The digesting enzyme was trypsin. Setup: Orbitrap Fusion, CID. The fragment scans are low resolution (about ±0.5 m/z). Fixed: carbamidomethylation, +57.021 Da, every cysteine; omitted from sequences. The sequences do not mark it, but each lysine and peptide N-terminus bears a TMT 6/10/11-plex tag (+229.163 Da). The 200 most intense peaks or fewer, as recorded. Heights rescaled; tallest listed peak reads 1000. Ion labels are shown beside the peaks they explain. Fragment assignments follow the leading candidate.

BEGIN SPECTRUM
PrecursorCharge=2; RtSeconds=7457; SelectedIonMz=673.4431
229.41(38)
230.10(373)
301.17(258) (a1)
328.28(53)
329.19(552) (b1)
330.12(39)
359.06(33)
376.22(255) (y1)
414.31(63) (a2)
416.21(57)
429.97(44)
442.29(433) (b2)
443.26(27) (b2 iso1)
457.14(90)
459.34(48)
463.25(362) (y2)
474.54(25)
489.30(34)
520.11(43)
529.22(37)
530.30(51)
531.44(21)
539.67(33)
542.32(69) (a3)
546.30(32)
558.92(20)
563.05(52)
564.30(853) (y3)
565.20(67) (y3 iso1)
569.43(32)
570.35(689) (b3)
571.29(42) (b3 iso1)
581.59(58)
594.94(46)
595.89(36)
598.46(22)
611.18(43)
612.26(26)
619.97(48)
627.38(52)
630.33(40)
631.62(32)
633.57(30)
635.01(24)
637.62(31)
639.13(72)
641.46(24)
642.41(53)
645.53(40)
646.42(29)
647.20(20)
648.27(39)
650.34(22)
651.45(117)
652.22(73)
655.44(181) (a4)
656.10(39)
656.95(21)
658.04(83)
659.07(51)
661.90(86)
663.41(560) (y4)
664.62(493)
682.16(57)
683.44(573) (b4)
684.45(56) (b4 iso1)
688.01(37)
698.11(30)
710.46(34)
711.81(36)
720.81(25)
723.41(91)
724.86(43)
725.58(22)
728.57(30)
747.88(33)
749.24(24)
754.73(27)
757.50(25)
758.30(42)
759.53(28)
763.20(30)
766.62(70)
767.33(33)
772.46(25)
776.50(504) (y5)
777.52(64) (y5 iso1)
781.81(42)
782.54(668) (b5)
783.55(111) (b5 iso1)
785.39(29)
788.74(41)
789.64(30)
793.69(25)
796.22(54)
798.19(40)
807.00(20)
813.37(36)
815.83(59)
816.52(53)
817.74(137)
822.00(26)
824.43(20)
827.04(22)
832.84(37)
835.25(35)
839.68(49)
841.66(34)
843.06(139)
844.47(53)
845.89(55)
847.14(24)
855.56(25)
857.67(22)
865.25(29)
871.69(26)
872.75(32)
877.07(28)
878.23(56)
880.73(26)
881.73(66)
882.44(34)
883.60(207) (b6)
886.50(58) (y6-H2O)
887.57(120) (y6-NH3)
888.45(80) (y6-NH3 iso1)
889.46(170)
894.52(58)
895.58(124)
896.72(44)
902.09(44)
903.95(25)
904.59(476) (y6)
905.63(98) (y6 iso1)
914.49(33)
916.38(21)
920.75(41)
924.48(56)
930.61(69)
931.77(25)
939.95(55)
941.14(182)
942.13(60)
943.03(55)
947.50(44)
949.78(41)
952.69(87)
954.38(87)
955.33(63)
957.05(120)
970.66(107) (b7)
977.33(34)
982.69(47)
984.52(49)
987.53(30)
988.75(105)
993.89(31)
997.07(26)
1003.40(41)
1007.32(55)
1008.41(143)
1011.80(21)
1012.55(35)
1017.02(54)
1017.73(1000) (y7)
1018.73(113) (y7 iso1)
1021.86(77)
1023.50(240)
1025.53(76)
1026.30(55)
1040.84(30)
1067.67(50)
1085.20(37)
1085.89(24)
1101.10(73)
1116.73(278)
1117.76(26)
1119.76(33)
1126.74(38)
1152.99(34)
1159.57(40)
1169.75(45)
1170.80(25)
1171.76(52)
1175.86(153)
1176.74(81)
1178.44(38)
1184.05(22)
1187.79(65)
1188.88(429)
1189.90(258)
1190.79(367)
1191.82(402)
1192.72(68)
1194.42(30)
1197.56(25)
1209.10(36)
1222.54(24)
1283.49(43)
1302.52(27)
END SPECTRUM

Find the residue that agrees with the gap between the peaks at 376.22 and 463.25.
The peaks are 87.03 apart, matching serine (S) with residue mass 87.03.

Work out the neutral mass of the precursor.
1344.872 Da, from (m/z − 1.00728) × 2.

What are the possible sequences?
VLQLVTSK
P(correct): 0.99

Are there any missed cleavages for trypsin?
None present.

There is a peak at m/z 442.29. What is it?
The ion b2 accounts for m/z 442.29: the first 2 residues (VL), charge 1+.

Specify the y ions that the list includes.
y1, y2, y3, y4, y5, y6 and y7.